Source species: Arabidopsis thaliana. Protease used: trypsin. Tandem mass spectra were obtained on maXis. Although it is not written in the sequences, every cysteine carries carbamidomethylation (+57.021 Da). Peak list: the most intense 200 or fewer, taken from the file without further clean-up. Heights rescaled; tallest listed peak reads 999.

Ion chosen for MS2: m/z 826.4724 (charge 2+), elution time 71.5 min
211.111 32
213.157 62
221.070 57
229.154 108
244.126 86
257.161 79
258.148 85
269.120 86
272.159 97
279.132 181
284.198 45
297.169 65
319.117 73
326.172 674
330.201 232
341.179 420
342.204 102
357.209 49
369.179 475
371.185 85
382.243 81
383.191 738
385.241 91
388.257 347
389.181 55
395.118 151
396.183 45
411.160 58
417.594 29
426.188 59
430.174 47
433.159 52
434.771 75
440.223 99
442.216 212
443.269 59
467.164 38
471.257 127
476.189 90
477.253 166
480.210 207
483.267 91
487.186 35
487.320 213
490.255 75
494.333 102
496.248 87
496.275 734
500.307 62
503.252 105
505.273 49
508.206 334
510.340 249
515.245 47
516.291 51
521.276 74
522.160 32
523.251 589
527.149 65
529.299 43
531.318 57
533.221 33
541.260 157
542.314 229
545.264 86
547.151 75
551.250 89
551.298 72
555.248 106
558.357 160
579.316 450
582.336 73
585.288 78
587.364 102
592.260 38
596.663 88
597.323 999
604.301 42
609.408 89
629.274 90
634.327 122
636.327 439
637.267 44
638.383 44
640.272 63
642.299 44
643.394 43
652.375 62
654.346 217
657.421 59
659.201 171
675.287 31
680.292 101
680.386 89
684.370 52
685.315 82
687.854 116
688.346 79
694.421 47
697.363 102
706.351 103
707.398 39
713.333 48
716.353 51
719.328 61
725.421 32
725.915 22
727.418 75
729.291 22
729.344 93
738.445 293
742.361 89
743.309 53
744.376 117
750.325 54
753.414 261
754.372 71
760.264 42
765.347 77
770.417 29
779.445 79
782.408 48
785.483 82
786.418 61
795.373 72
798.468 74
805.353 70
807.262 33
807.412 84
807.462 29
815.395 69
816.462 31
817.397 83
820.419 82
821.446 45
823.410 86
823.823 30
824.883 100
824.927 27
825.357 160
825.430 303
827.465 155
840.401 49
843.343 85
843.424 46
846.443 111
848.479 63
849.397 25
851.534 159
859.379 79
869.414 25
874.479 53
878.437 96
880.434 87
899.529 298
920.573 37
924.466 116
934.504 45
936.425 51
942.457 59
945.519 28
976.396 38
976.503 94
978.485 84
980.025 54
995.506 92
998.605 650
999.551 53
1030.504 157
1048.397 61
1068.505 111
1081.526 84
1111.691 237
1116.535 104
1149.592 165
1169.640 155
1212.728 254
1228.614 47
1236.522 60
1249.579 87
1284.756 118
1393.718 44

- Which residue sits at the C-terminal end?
  The residue is lysine (K).

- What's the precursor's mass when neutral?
  The value is 1650.930 Da, the product of (m/z − 1.00728) and 2.

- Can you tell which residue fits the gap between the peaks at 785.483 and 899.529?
  With a residue mass of 114.043, asparagine (N) matches the gap of 114.046.

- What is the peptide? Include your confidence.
  (pyro)-QSAVATLVNQVAVLQK - 99%

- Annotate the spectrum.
  - y9, 998.61
- b6-H2O, 523.25
- b4, 369.18
- b7-H2O, 636.33
- a4, 341.18
- y3, 388.26
- y8, 899.53
- b8, 753.41
- y11, 1212.73
- y10, 1111.69
- b7, 654.35
- y4, 487.32
- y5, 558.36
- b6, 541.26
- int. VAT, 272.16
- b10, 995.51
- int. VATL, 385.24
- y2-NH3, 258.15
- b10-NH3, 978.49
- y7, 785.48
- y2-H2O, 257.16
- y6, 657.42
- int. AVL, 284.20
- a8, 725.42

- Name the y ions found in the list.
  y3, y4, y5, y6, y7, y8, y9, y10 and y11.

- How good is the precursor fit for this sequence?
  Against the calculated m/z of 826.4725, the error is -0.1 ppm.

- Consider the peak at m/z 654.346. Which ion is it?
  The m/z 654.346 peak is b7, meaning the first 7 residues (QSAVATL), charge 1+.

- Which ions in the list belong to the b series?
  b4, b6, b7, b8 and b10.